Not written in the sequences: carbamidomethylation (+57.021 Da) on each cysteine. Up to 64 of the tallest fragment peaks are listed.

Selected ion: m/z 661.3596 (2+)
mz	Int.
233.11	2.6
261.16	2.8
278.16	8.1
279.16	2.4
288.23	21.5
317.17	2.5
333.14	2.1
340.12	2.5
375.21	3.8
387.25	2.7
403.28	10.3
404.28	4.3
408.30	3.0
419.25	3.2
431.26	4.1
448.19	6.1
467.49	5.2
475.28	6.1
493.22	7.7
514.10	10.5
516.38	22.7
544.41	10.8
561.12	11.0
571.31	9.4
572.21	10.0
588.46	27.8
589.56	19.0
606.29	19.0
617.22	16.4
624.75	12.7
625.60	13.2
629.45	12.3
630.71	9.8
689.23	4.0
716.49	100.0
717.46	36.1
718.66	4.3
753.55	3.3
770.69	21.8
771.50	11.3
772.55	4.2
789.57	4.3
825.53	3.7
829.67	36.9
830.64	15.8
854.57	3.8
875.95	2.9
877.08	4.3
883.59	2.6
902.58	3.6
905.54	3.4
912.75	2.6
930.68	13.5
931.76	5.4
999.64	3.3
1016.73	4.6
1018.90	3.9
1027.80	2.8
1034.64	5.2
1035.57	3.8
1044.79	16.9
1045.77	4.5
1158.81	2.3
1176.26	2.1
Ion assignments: [(288.23, "y2"), (403.28, "y3"), (516.38, "y4"), (629.45, "y5"), (716.49, "y6"), (829.67, "y7"), (930.68, "y8"), (1044.79, "y9"), (1158.81, "y10"), (278.16, "b2"), (493.22, "b4"), (606.29, "b5"), (1034.64, "b9"), (514.10, "y9-H2O++"), (261.16, "b2-NH3"), (375.21, "b3-NH3"), (475.28, "b4-H2O"), (902.58, "b8-NH3"), (717.46, "y6 M+1"), (830.64, "y7 M+1"), (931.76, "y8 M+1"), (1035.57, "b9 M+1"), (1045.77, "y9 M+1")]
Candidate: YNNTISILDLR - 99%
Modifications: none; Formula: C58H96N16O19; Theoretical neutral mass: 1320.7038 Da; Explained intensity: 57%; Backbone bonds with an ion: 9 of 10; Precursor neutral mass: 1320.705 Da; Order taken from the database: L10-R11

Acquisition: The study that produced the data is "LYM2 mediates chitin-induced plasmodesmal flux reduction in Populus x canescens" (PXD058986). The sample material stems from Populus tremula x Populus alba. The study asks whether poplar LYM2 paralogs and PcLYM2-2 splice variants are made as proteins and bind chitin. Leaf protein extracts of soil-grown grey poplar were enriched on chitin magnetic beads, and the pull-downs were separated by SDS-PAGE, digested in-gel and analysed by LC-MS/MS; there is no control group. The sample: strain: INRA 717-1B4; material: leaf; extract: chitin bead affinity pull-down, SDS-PAGE gel slice in-gel tryptic digest. The peptides come from proteins digested with trypsin. Run on LTQ Orbitrap Velos. The fragment scans are low resolution (about ±0.5 m/z).